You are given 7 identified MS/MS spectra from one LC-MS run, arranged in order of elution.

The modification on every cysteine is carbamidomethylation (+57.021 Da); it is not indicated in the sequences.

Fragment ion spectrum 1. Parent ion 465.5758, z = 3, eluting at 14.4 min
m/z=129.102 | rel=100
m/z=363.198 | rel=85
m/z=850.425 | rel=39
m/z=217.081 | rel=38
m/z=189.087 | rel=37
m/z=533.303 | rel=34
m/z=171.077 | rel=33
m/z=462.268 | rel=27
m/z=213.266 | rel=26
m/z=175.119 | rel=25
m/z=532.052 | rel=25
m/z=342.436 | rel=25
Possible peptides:
#1 TDTLKSESAVSTR [90%]
Chemical formula: C56H99N17O24
Explained intensity: 50%
Cleavages seen: 5 of 12
Observed mass: 1393.706 Da
What each peak is:
m/z=129.102 | rel=100 | ion=?
m/z=363.198 | rel=85 | ion=y3
m/z=850.425 | rel=39 | ion=?
m/z=217.081 | rel=38 | ion=b2
m/z=189.087 | rel=37 | ion=a2
m/z=533.303 | rel=34 | ion=y5
m/z=171.077 | rel=33 | ion=?
m/z=462.268 | rel=27 | ion=y4
m/z=213.266 | rel=26 | ion=?
m/z=175.119 | rel=25 | ion=y1
m/z=532.052 | rel=25 | ion=?
m/z=342.436 | rel=25 | ion=?

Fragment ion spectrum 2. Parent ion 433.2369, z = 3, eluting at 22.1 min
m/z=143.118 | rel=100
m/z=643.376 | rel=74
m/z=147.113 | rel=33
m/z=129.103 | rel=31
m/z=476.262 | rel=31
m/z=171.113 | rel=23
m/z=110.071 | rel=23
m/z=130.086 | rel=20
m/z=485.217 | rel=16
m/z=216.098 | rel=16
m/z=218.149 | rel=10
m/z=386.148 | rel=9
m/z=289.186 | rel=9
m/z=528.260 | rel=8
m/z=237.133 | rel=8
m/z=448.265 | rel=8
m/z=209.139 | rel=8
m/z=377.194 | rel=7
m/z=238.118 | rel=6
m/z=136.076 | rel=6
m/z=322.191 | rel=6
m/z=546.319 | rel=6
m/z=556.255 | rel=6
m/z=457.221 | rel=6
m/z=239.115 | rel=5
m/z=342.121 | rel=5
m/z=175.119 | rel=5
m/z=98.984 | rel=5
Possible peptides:
#1 AVM(ox)THVPGTVAAK [99%]
Chemical formula: C56H96N16O17S
Explained intensity: 81%
Cleavages seen: 7 of 12
Observed mass: 1296.689 Da
What each peak is:
m/z=143.118 | rel=100 | ion=a2
m/z=643.376 | rel=74 | ion=y7
m/z=147.113 | rel=33 | ion=y1
m/z=129.103 | rel=31 | ion=y1-H2O
m/z=476.262 | rel=31 | ion=?
m/z=171.113 | rel=23 | ion=b2
m/z=110.071 | rel=23 | ion=imm(H)
m/z=130.086 | rel=20 | ion=y1-NH3
m/z=485.217 | rel=16 | ion=int VM(ox)TH
m/z=216.098 | rel=16 | ion=?
m/z=218.149 | rel=10 | ion=y2
m/z=386.148 | rel=9 | ion=int M(ox)TH
m/z=289.186 | rel=9 | ion=y3
m/z=528.260 | rel=8 | ion=a5
m/z=237.133 | rel=8 | ion=int HV
m/z=448.265 | rel=8 | ion=?
m/z=209.139 | rel=8 | ion=int HV-CO
m/z=377.194 | rel=7 | ion=?
m/z=238.118 | rel=6 | ion=?
m/z=136.076 | rel=6 | ion=?
m/z=322.191 | rel=6 | ion=y7++
m/z=546.319 | rel=6 | ion=y6
m/z=556.255 | rel=6 | ion=b5
m/z=457.221 | rel=6 | ion=?
m/z=239.115 | rel=5 | ion=int TH
m/z=342.121 | rel=5 | ion=?
m/z=175.119 | rel=5 | ion=?
m/z=98.984 | rel=5 | ion=?

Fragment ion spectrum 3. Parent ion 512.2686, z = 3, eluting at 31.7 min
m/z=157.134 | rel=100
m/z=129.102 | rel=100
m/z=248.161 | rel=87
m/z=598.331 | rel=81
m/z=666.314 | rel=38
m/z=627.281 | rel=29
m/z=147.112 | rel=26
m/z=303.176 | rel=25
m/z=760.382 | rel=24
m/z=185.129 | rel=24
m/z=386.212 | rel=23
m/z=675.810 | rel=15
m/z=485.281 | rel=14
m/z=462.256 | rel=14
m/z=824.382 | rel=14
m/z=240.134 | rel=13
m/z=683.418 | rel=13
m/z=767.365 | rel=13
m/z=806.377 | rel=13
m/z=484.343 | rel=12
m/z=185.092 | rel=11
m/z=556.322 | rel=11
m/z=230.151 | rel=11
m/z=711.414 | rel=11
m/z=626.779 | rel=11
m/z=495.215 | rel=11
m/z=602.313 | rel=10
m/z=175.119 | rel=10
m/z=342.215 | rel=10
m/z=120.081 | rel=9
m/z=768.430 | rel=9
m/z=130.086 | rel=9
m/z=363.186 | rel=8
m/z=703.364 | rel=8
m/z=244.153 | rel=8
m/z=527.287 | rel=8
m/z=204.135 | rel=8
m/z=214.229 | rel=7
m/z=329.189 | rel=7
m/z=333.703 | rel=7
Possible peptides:
#1 ALREQLGTGM(ox)VDTK [99%]
Chemical formula: C63H111N19O23S
Explained intensity: 71%
Cleavages seen: 9 of 13
Observed mass: 1533.784 Da
What each peak is:
m/z=157.134 | rel=100 | ion=a2
m/z=129.102 | rel=100 | ion=y1-H2O
m/z=248.161 | rel=87 | ion=y2
m/z=598.331 | rel=81 | ion=b5
m/z=666.314 | rel=38 | ion=y6
m/z=627.281 | rel=29 | ion=?
m/z=147.112 | rel=26 | ion=y1
m/z=303.176 | rel=25 | ion=?
m/z=760.382 | rel=24 | ion=y8-CH4SO
m/z=185.129 | rel=24 | ion=b2
m/z=386.212 | rel=23 | ion=?
m/z=675.810 | rel=15 | ion=?
m/z=485.281 | rel=14 | ion=?
m/z=462.256 | rel=14 | ion=y4
m/z=824.382 | rel=14 | ion=y8
m/z=240.134 | rel=13 | ion=?
m/z=683.418 | rel=13 | ion=a6
m/z=767.365 | rel=13 | ion=y7
m/z=806.377 | rel=13 | ion=y8-H2O
m/z=484.343 | rel=12 | ion=?
m/z=185.092 | rel=11 | ion=?
m/z=556.322 | rel=11 | ion=?
m/z=230.151 | rel=11 | ion=y2-H2O
m/z=711.414 | rel=11 | ion=b6
m/z=626.779 | rel=11 | ion=?
m/z=495.215 | rel=11 | ion=?
m/z=602.313 | rel=10 | ion=y6-CH4SO
m/z=175.119 | rel=10 | ion=?
m/z=342.215 | rel=10 | ion=?
m/z=120.081 | rel=9 | ion=?
m/z=768.430 | rel=9 | ion=b7
m/z=130.086 | rel=9 | ion=y1-NH3
m/z=363.186 | rel=8 | ion=y3
m/z=703.364 | rel=8 | ion=y7-CH4SO
m/z=244.153 | rel=8 | ion=?
m/z=527.287 | rel=8 | ion=?
m/z=204.135 | rel=8 | ion=?
m/z=214.229 | rel=7 | ion=?
m/z=329.189 | rel=7 | ion=?
m/z=333.703 | rel=7 | ion=?

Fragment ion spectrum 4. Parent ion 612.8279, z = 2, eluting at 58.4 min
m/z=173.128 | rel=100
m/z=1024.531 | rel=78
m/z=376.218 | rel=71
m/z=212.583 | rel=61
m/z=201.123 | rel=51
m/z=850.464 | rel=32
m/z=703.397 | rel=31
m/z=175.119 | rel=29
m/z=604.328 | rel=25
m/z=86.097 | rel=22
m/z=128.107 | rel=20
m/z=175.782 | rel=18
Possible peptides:
#1 VTSSFVLDAGTK [90%]
Chemical formula: C54H89N13O19
Explained intensity: 76%
Cleavages seen: 5 of 11
Observed mass: 1223.641 Da
What each peak is:
m/z=173.128 | rel=100 | ion=a2
m/z=1024.531 | rel=78 | ion=y10
m/z=376.218 | rel=71 | ion=y4
m/z=212.583 | rel=61 | ion=?
m/z=201.123 | rel=51 | ion=b2
m/z=850.464 | rel=32 | ion=y8
m/z=703.397 | rel=31 | ion=y7
m/z=175.119 | rel=29 | ion=?
m/z=604.328 | rel=25 | ion=y6
m/z=86.097 | rel=22 | ion=imm(L/I)
m/z=128.107 | rel=20 | ion=?
m/z=175.782 | rel=18 | ion=?

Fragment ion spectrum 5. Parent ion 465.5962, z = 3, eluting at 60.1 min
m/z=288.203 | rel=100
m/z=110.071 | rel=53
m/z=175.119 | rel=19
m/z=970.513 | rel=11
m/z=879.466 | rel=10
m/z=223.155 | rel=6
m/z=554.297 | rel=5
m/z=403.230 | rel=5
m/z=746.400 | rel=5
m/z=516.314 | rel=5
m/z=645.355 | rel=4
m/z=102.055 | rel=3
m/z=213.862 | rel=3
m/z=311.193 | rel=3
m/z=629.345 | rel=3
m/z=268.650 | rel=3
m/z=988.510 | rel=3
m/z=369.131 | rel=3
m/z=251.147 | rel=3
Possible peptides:
#1 HLREITELDLR [99%]
Chemical formula: C60H103N19O19
Explained intensity: 94%
Cleavages seen: 8 of 10
Observed mass: 1393.767 Da
What each peak is:
m/z=288.203 | rel=100 | ion=y2
m/z=110.071 | rel=53 | ion=imm(H)
m/z=175.119 | rel=19 | ion=y1
m/z=970.513 | rel=11 | ion=y8-H2O
m/z=879.466 | rel=10 | ion=b7
m/z=223.155 | rel=6 | ion=a2
m/z=554.297 | rel=5 | ion=b9++
m/z=403.230 | rel=5 | ion=y3
m/z=746.400 | rel=5 | ion=y6
m/z=516.314 | rel=5 | ion=y4
m/z=645.355 | rel=4 | ion=y5
m/z=102.055 | rel=3 | ion=imm(E)
m/z=213.862 | rel=3 | ion=?
m/z=311.193 | rel=3 | ion=?
m/z=629.345 | rel=3 | ion=?
m/z=268.650 | rel=3 | ion=b4++
m/z=988.510 | rel=3 | ion=?
m/z=369.131 | rel=3 | ion=?
m/z=251.147 | rel=3 | ion=b2

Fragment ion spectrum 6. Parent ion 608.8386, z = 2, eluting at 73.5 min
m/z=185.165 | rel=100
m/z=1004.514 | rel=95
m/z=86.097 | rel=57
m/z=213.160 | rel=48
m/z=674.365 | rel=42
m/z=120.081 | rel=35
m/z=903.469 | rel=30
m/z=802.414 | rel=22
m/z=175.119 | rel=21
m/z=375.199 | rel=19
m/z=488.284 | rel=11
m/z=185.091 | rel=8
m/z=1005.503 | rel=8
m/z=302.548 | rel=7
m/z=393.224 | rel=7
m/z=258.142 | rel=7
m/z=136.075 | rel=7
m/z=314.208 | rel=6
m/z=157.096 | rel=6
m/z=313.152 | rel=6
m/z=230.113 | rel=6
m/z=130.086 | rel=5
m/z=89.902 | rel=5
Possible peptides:
#1 LVTTQWLAER [99%]
Chemical formula: C55H89N15O16
Explained intensity: 82%
Cleavages seen: 7 of 9
Observed mass: 1215.663 Da
What each peak is:
m/z=185.165 | rel=100 | ion=a2
m/z=1004.514 | rel=95 | ion=y8
m/z=86.097 | rel=57 | ion=imm(L/I)
m/z=213.160 | rel=48 | ion=b2
m/z=674.365 | rel=42 | ion=y5
m/z=120.081 | rel=35 | ion=?
m/z=903.469 | rel=30 | ion=y7
m/z=802.414 | rel=22 | ion=y6
m/z=175.119 | rel=21 | ion=y1
m/z=375.199 | rel=19 | ion=y3
m/z=488.284 | rel=11 | ion=y4
m/z=185.091 | rel=8 | ion=?
m/z=1005.503 | rel=8 | ion=?
m/z=302.548 | rel=7 | ion=?
m/z=393.224 | rel=7 | ion=?
m/z=258.142 | rel=7 | ion=?
m/z=136.075 | rel=7 | ion=?
m/z=314.208 | rel=6 | ion=b3
m/z=157.096 | rel=6 | ion=?
m/z=313.152 | rel=6 | ion=?
m/z=230.113 | rel=6 | ion=int TQ
m/z=130.086 | rel=5 | ion=?
m/z=89.902 | rel=5 | ion=?

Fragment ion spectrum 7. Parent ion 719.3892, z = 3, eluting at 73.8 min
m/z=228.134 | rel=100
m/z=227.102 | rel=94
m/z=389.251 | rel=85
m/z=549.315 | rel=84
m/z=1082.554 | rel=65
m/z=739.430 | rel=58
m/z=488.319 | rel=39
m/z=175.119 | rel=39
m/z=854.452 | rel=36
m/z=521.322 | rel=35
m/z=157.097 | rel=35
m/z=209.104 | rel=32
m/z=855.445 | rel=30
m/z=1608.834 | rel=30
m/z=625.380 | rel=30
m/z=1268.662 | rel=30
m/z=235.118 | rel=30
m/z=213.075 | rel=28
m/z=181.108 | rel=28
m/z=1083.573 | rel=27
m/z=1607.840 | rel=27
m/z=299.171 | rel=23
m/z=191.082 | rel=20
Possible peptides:
#1 GVALAHPELSVDLDNHVITR [99%]
Chemical formula: C94H154N28O30
Explained intensity: 87%
Cleavages seen: 11 of 19
Observed mass: 2155.146 Da
What each peak is:
m/z=228.134 | rel=100 | ion=b3
m/z=227.102 | rel=94 | ion=int PE
m/z=389.251 | rel=85 | ion=y3
m/z=549.315 | rel=84 | ion=b6
m/z=1082.554 | rel=65 | ion=y9
m/z=739.430 | rel=58 | ion=y6
m/z=488.319 | rel=39 | ion=y4
m/z=175.119 | rel=39 | ion=y1
m/z=854.452 | rel=36 | ion=y7
m/z=521.322 | rel=35 | ion=a6
m/z=157.097 | rel=35 | ion=b2
m/z=209.104 | rel=32 | ion=int AH
m/z=855.445 | rel=30 | ion=?
m/z=1608.834 | rel=30 | ion=y14 isotope
m/z=625.380 | rel=30 | ion=y5
m/z=1268.662 | rel=30 | ion=y11
m/z=235.118 | rel=30 | ion=int HP
m/z=213.075 | rel=28 | ion=?
m/z=181.108 | rel=28 | ion=int AH-CO
m/z=1083.573 | rel=27 | ion=?
m/z=1607.840 | rel=27 | ion=y14
m/z=299.171 | rel=23 | ion=?
m/z=191.082 | rel=20 | ion=?

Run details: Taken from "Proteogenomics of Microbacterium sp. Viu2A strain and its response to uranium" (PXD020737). The sample material stems from Microbacterium sp. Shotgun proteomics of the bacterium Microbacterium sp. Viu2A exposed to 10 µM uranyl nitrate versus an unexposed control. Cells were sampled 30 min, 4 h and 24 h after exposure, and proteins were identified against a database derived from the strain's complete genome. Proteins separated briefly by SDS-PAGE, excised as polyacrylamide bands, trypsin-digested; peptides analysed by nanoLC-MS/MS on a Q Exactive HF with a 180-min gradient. Sample conditions: strain: Viu2A. The digesting enzyme was trypsin. MS used: Q Exactive HF.